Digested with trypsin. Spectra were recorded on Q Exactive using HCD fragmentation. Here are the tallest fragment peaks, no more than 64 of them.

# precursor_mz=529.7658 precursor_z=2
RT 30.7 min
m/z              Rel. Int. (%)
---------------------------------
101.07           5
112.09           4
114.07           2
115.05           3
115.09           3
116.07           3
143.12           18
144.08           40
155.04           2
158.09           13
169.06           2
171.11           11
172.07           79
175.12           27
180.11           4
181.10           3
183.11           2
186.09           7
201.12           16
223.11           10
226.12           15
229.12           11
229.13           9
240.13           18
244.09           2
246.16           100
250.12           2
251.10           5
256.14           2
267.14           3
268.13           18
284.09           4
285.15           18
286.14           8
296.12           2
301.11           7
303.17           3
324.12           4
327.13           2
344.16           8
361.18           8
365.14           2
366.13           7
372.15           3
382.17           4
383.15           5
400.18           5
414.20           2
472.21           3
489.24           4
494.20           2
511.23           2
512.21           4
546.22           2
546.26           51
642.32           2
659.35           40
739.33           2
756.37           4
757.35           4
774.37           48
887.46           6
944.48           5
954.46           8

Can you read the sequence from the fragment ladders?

The 2+ precursor at m/z 529.7658 corresponds to a neutral mass of 1057.517 Da.

From the C-terminus, the y series, with water plus one proton (19.018) as its origin:
y1 175.12: +156.10 = R
y2 246.16: +71.04 = A
y3 361.18: +115.02 = D
y4 489.24: +128.06 = Q
y5 546.26: +57.02 = G
y6 659.35: +113.09 = L/I
y7 774.37: +115.02 = D
y8 887.46: +113.09 = L/I
y9 944.48: +57.02 = G
MH+ minus the last y ion: 114.04 = N

From a start of one proton (1.007), the b ions read from the N-terminal end:
b2 172.07: +171.06 = perhaps G + N (order unknown)
b3 285.15: +113.08 = L/I
b4 400.18: +115.03 = D

The matching sequence is NGLDLGQDAR, which has a calculated mass of 1057.515 Da. The steps do not tell L from I, so the letters chosen there are not shown by the ladders.

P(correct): 99%
Peak identities: 101.07 -> Q immonium | 112.09 -> R-NH3 immonium | 143.12 -> internal-GL-CO | 144.08 -> a2+ | 155.04 -> b2-NH3+ | 158.09 -> y1-NH3+ | 171.11 -> internal-GL | 172.07 -> b2+ | 175.12 -> y1+ | 186.09 -> internal-GQ | 201.12 -> internal-LD-CO | 229.12 -> internal-LD | 229.13 -> y2-NH3+ | 244.09 -> internal-QD | 246.16 -> y2+ | 267.14 -> b3-H2O+ | 268.13 -> b3-NH3+ | 285.15 -> b3+ | 286.14 -> internal-GLD | 301.11 -> internal-GQD | 344.16 -> y3-NH3+ | 361.18 -> y3+ | 372.15 -> internal-GQDA | 382.17 -> b4-H2O+ | 383.15 -> b4-NH3+ | 400.18 -> b4+ | 414.20 -> internal-DLGQ | 472.21 -> y4-NH3+ | 489.24 -> y4+ | 546.26 -> y5+ | 642.32 -> y6-NH3+ | 659.35 -> y6+ | 756.37 -> y7-H2O+ | 757.35 -> y7-NH3+ | 774.37 -> y7+ | 887.46 -> y8+ | 944.48 -> y9+